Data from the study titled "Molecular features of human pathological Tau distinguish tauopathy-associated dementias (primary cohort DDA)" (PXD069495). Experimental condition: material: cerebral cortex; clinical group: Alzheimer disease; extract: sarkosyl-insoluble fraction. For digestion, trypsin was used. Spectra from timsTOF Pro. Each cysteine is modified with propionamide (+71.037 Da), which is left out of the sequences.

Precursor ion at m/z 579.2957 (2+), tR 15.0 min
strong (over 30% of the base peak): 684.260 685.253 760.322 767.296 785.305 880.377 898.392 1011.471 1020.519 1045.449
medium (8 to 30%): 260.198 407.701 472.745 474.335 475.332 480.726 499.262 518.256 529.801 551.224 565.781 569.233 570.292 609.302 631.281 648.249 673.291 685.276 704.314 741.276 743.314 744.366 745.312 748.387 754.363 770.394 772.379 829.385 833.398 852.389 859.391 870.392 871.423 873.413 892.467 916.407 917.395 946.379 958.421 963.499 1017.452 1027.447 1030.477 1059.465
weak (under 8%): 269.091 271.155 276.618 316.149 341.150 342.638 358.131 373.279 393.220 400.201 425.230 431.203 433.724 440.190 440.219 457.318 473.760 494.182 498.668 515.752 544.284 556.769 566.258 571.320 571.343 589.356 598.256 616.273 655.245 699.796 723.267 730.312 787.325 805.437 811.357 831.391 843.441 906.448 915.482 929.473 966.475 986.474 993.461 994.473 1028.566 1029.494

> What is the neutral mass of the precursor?
A neutral mass of 1156.577 Da follows from (m/z − 1.00728) × 2.

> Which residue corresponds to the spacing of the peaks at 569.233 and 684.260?
Gap 115.027: aspartate (D), residue mass 115.027.

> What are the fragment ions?
260.198 = y2; 342.638 = b7²⁺; 373.279 = y3; 440.190 = b5; 474.335 = y4; 551.224 = b6-H2O; 569.233 = b6; 570.292 = p-H2O²⁺; 571.343 = y5-H2O; 589.356 = y5; 684.260 = b7; 767.296 = b8-H2O; 785.305 = b8; 805.437 = y7; 870.392 = a9; 880.377 = b9-H2O; 892.467 = y8; 898.392 = b9; 963.499 = y9; 993.461 = b10-H2O; 1011.471 = b10; 1020.519 = y10

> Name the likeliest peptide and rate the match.
HGASSEDTLLK, very strong

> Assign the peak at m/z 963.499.
It is y9 at m/z 963.499: the last 9 residues (ASSEDTLLK), charge 1+.

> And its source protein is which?
Ubiquitin carboxyl-terminal hydrolase isozyme L1 (UCHL1, P09936), residues 185 to 195.

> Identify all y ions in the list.
y2, y3, y4, y5, y7, y8, y9 and y10.